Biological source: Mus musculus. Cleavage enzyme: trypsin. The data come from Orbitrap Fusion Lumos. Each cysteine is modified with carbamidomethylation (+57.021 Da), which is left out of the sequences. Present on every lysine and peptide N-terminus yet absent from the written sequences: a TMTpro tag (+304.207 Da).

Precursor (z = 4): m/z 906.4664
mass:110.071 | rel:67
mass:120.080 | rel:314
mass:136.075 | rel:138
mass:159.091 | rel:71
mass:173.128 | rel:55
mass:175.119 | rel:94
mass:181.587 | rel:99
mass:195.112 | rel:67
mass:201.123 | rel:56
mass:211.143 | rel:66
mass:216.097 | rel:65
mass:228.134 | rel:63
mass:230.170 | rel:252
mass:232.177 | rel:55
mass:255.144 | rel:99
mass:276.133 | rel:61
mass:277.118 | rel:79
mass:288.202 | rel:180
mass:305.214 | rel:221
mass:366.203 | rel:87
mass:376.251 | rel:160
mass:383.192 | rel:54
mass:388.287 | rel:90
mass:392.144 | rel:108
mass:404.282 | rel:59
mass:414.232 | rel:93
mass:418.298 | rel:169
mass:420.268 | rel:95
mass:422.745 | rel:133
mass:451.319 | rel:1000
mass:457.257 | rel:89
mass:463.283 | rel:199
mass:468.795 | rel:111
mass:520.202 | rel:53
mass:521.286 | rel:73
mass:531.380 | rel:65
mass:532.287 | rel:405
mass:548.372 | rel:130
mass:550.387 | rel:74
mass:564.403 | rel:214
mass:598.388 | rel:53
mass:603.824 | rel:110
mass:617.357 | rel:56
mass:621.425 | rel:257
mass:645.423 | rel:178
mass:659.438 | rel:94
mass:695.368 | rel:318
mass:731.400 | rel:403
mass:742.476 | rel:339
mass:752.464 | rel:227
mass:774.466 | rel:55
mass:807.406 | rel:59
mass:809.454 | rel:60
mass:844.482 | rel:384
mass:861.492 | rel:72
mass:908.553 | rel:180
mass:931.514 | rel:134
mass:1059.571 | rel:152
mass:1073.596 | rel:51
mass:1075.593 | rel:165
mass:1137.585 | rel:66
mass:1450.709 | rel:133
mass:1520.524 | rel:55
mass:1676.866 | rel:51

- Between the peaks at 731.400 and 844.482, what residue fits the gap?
  It works out to 113.082, which fits leucine or isoleucine (L/I) (residue mass 113.084).

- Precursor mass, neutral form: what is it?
  3621.836 Da, found by subtracting 1.00728 from the m/z and multiplying the difference by 4.

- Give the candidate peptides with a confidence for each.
  ASPGNLSQFEDILFGNNDM[+15.9949]SASVGVMGIK, 0.99

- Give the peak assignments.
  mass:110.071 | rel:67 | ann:unassigned
mass:120.080 | rel:314 | ann:F immonium
mass:136.075 | rel:138 | ann:unassigned
mass:159.091 | rel:71 | ann:unassigned
mass:173.128 | rel:55 | ann:internal-LS-CO
mass:175.119 | rel:94 | ann:unassigned
mass:181.587 | rel:99 | ann:unassigned
mass:195.112 | rel:67 | ann:unassigned
mass:201.123 | rel:56 | ann:internal-LS
mass:211.143 | rel:66 | ann:unassigned
mass:216.097 | rel:65 | ann:internal-SQ
mass:228.134 | rel:63 | ann:internal-NL
mass:230.170 | rel:252 | ann:unassigned
mass:232.177 | rel:55 | ann:unassigned
mass:255.144 | rel:99 | ann:unassigned
mass:276.133 | rel:61 | ann:internal-QF
mass:277.118 | rel:79 | ann:internal-FE
mass:288.202 | rel:180 | ann:unassigned
mass:305.214 | rel:221 | ann:whole tag
mass:366.203 | rel:87 | ann:unassigned
mass:376.251 | rel:160 | ann:b1
mass:383.192 | rel:54 | ann:unassigned
mass:388.287 | rel:90 | ann:unassigned
mass:392.144 | rel:108 | ann:internal-FED
mass:404.282 | rel:59 | ann:unassigned
mass:414.232 | rel:93 | ann:unassigned
mass:418.298 | rel:169 | ann:unassigned
mass:420.268 | rel:95 | ann:unassigned
mass:422.745 | rel:133 | ann:unassigned
mass:451.319 | rel:1000 | ann:y1
mass:457.257 | rel:89 | ann:unassigned
mass:463.283 | rel:199 | ann:b2
mass:468.795 | rel:111 | ann:unassigned
mass:520.202 | rel:53 | ann:internal-QFED
mass:521.286 | rel:73 | ann:unassigned
mass:531.380 | rel:65 | ann:unassigned
mass:532.287 | rel:405 | ann:unassigned
mass:548.372 | rel:130 | ann:unassigned
mass:550.387 | rel:74 | ann:unassigned
mass:564.403 | rel:214 | ann:y2
mass:598.388 | rel:53 | ann:unassigned
mass:603.824 | rel:110 | ann:unassigned
mass:617.357 | rel:56 | ann:b4
mass:621.425 | rel:257 | ann:y3
mass:645.423 | rel:178 | ann:unassigned
mass:659.438 | rel:94 | ann:unassigned
mass:695.368 | rel:318 | ann:unassigned
mass:731.400 | rel:403 | ann:b5
mass:742.476 | rel:339 | ann:unassigned
mass:752.464 | rel:227 | ann:y4
mass:774.466 | rel:55 | ann:unassigned
mass:807.406 | rel:59 | ann:unassigned
mass:809.454 | rel:60 | ann:unassigned
mass:844.482 | rel:384 | ann:b6
mass:861.492 | rel:72 | ann:unassigned
mass:908.553 | rel:180 | ann:y6
mass:931.514 | rel:134 | ann:b7
mass:1059.571 | rel:152 | ann:b8
mass:1073.596 | rel:51 | ann:unassigned
mass:1075.593 | rel:165 | ann:unassigned
mass:1137.585 | rel:66 | ann:unassigned
mass:1450.709 | rel:133 | ann:b11
mass:1520.524 | rel:55 | ann:unassigned
mass:1676.866 | rel:51 | ann:b13

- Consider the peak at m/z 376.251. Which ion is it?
  Identity of m/z 376.251: b1 - the first residue (A), charge 1+.